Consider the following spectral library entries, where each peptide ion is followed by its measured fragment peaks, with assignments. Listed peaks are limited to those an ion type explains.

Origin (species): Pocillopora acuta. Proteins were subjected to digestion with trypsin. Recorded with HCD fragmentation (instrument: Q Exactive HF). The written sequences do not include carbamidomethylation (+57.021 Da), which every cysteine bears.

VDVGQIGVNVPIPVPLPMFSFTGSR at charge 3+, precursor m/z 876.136
183.149/34 internal PI-CO
187.109/4 a2
197.128/14 internal VP
201.106/6 internal PM-CO
211.144/21 internal PI
215.103/4 b2
229.101/6 internal PM
242.150/4 internal QI
271.141/4 internal GVN
285.157/4 internal VGQ
294.183/5 internal PVP
370.211/5 internal GVNV
398.242/4 internal VGQI
400.185/4 internal DVGQ
407.266/9 internal VPIP
499.252/7 b5
515.245/35 y9 2+
571.787/3 y10 2+
612.339/10 b6
620.307/10 y11 2+
651.352/4 b7-H2O
654.319/12 y6
669.362/10 b7
718.378/5 y13 2+
751.395/4 b8-NH3
768.437/8 b8
801.391/23 y7
864.465/5 b9-H2O
865.450/7 b9-NH3
882.468/19 b9
932.432/11 y8
963.522/7 b10-H2O
964.518/10 b10-NH3
981.535/45 b10
1029.480/92 y9
1142.559/9 y10
1191.678/14 b12
1222.610/3 y11-NH3
1239.619/100 y11
1338.698/6 y12
1387.789/3 b14
1418.700/4 y13-NH3
1435.741/40 y13
1645.868/7 y15
P(correct): 0.99

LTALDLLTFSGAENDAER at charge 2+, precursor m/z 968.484
175.119/37 y1
187.144/14 a2
197.128/29 b2-H2O
215.139/25 b2
268.165/29 b3-H2O
286.177/11 b3
300.157/16 internal ALD
342.205/11 internal LDL
375.200/17 y3
401.206/13 internal TALD
496.276/26 b5-H2O
514.290/21 b5
604.265/12 y5
609.359/23 b6-H2O
627.375/19 b6
733.322/9 y6
760.343/13 y14-H2O 2+
804.359/10 y7
817.386/10 y15-NH3 2+
861.366/37 y8
948.399/62 y9
959.490/11 p-H2O 2+
1095.471/57 y10
1196.519/100 y11
1309.606/51 y12
1422.678/18 y13
1537.730/22 y14
P(correct): 0.99

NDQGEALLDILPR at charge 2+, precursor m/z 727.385
101.071/49 imm Q
102.055/26 imm E
175.119/44 y1
202.082/15 a2
230.077/37 b2
255.146/17 y2-NH3
258.110/8 internal GEA
272.172/76 y2
301.116/8 internal DQG
340.126/9 b3-H2O
341.108/12 b3-NH3
342.204/8 internal LLD
358.133/29 b3
385.256/42 y3
415.155/13 b4
498.341/62 y4
603.844/18 y11-H2O 2+
613.368/55 y5
839.538/61 y7
910.574/87 y8
1039.622/26 y9
1096.637/100 y10
1207.666/9 y11-NH3
1208.665/9 y11-NH3 isotope
1224.687/12 y11
P(correct): 0.99

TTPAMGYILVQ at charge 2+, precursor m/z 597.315
84.045/13 imm Q-NH3
86.097/100 imm L/I
101.071/13 imm Q
104.053/8 imm M
130.050/26 y1-NH3
136.076/18 imm Y
147.076/64 y1
175.107/7 a2
185.092/5 b2-H2O
203.103/9 b2
228.134/2 y2-H2O
229.118/6 y2-NH3
246.145/19 y2
300.138/3 internal PAM
334.176/5 internal GYI
357.160/3 internal PAMG
447.259/3 internal GYIL
520.220/12 internal PAMGY
633.305/16 internal PAMGYI
704.308/3 b7-H2O
722.319/2 b7
835.397/2 b8
P(correct): 0.99

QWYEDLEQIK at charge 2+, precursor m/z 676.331
101.071/25 a1
102.055/20 imm E
129.102/68 y1-H2O
130.087/20 y1-NH3
136.076/100 imm Y
147.113/36 y1
159.092/9 imm W
260.196/12 y2
287.150/15 a2
408.141/6 internal YED
517.300/8 y4
630.386/10 y5
667.323/18 p-H2O 2+
704.259/6 b5-H2O
745.410/17 y6
856.448/6 y7-H2O
874.452/18 y7
946.403/6 b7-H2O
1037.513/19 y8
1074.453/7 b8-H2O
P(correct): 0.99

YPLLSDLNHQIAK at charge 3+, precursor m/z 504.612
110.072/46 imm H
129.102/73 y1-H2O
130.086/23 y1-NH3
136.076/100 imm Y
147.113/42 y1
200.139/6 y2-H2O
201.123/29 y2-NH3
218.150/9 y2
233.128/11 a2
261.124/8 b2
450.259/14 y12 3+
513.267/10 y9 2+
569.814/22 y10 2+
596.359/6 y5
626.348/13 y11 2+
1025.537/12 y9
P(correct): 0.99